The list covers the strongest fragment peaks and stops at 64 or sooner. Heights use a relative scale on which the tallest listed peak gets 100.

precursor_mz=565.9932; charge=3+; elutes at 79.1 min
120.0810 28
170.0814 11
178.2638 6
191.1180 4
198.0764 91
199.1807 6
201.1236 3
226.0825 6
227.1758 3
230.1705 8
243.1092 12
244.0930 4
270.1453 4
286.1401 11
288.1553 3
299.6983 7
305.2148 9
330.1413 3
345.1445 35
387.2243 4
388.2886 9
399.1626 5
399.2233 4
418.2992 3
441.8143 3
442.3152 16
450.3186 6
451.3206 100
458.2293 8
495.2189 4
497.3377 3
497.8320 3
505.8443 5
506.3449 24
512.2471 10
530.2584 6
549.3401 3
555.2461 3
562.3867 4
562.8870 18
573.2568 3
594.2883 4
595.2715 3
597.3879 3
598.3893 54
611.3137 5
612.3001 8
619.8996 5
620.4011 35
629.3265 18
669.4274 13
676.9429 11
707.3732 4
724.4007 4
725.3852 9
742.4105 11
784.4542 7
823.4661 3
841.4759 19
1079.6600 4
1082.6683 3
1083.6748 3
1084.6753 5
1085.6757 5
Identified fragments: 451.32: y1, 598.39: y2, 120.08: imm F, 841.48: y5, 629.33: b6, 669.43: y3, 243.11: b2, 286.14: IGD internal, 742.41: b7, 512.25: b5-H2O, 305.21: whole tag, 725.39: b7-NH3, 612.30: b6-NH3, 784.45: y4, 299.70: y2²⁺, 199.18: LI-CO internal, 226.08: b2-NH3, 530.26: b5, 399.16: b4-H2O, 611.31: b6-H2O, 724.40: b7-H2O, 387.22: SSLV internal, 399.22: LIGD internal, 244.09: GDA internal, 270.15: SSL-H2O internal, 227.18: LI internal, 823.47: y5-H2O, 288.16: SSL internal, 330.14: b3, 201.12: SL internal
Candidates:
1. NQSSLVLIGDAFK(tmtpro) - 99%
PTMs: a TMTpro tag on K13; Cleavages seen: 10 of 12; Organism: Mus musculus; Neutral mass: 1694.958 Da; Residues the ladder does not order: N1-Q2, S4-L5

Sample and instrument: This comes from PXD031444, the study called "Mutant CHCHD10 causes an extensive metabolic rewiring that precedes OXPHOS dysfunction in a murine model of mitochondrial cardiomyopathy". Species: Mus musculus. Sample details: material: heart. Proteins were cut into peptides with trypsin. Fragmentation by HCD; spectra measured on Orbitrap Fusion Lumos.